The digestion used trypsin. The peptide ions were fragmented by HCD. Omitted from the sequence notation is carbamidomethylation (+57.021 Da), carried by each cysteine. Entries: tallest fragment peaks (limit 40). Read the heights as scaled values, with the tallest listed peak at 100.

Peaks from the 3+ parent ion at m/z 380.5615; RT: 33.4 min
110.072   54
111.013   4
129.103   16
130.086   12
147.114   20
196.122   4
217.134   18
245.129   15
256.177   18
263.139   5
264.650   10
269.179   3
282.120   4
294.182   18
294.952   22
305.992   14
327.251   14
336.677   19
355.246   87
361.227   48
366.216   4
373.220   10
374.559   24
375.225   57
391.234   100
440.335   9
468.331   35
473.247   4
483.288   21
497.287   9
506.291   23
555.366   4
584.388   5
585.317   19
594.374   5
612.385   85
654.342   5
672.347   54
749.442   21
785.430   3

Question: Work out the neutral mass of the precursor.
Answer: Computed: 1138.663 Da. Method: (m/z − 1.00728) × 3.

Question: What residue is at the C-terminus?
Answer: Lysine (K).

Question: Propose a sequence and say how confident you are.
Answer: RVVLSGHPFK
ID confidence: 99%

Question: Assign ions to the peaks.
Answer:
| m/z | ion |
|---|---|
| 391.23 | y3 |
| 355.25 | b3 |
| 612.39 | b6 |
| 375.23 | b7^2 |
| 110.07 | imm H |
| 672.35 | y6 |
| 468.33 | b4 |
| 374.56 | precursor-H2O^3 |
| 483.29 | y9-H2O^2 |
| 749.44 | b7 |
| 147.11 | y1 |
| 585.32 | y5 |
| 336.68 | y6^2 |
| 217.13 | internal PF-CO |
| 256.18 | b2 |
| 294.18 | y2 |
| 129.10 | y1-H2O |
| 245.13 | internal PF |
| 327.25 | a3 |
| 130.09 | y1-NH3 |
| 264.65 | y4^2 |
| 497.29 | b9^2 |
| 440.34 | a4 |
| 594.37 | b6-H2O |
| 584.39 | a6 |
| 654.34 | y6-H2O |
| 555.37 | b5 |
| 282.12 | internal SGH |
| 196.12 | y3^2 |
| 366.22 | b7-H2O^2 |
| 269.18 | b5-H2O^2 |
| 785.43 | y7 |

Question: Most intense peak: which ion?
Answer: The signal at m/z 391.234 corresponds to y3, namely the last 3 residues (PFK), charge 1+.

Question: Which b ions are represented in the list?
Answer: b2, b3, b4, b5, b6, b7 and b9.

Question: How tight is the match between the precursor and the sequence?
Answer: m/z calculated: 380.5610. Resulting error: +1.4 ppm.